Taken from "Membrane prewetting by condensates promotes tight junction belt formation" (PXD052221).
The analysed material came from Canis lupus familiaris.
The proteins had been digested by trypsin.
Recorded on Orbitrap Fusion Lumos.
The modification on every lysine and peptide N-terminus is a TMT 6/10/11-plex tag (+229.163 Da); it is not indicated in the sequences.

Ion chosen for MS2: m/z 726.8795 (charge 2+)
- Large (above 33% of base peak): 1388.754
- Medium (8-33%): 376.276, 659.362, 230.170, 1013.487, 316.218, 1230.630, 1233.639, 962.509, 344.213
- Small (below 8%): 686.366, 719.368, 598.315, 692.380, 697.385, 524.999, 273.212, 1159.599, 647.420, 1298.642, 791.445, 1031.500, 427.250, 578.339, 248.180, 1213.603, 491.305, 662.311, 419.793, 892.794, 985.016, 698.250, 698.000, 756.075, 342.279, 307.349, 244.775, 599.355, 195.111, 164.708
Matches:
#1 NM[Oxidation]GNVNSDK, 0.99
Explained intensity: 35%; Backbone bonds with an ion: 7 of 8; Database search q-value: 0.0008; Protein: Rho GTPase-activating protein 29 (ARHGAP29, A0A8I3RYP8); Residues: 1069-1077; Taxon: Canis lupus; Precursor neutral mass: 1451.744 Da
Peak identities:
y1 376.28
tag ion 230.17
b8-CH4SO 1013.49
a1 316.22
y7 962.51
b1 344.21
b4-CH4SO 598.32
y4 692.38
b5-CH4SO 697.39
y5 791.45
b2-CH4SO 427.25
y3 578.34
y2 491.31
b4 662.31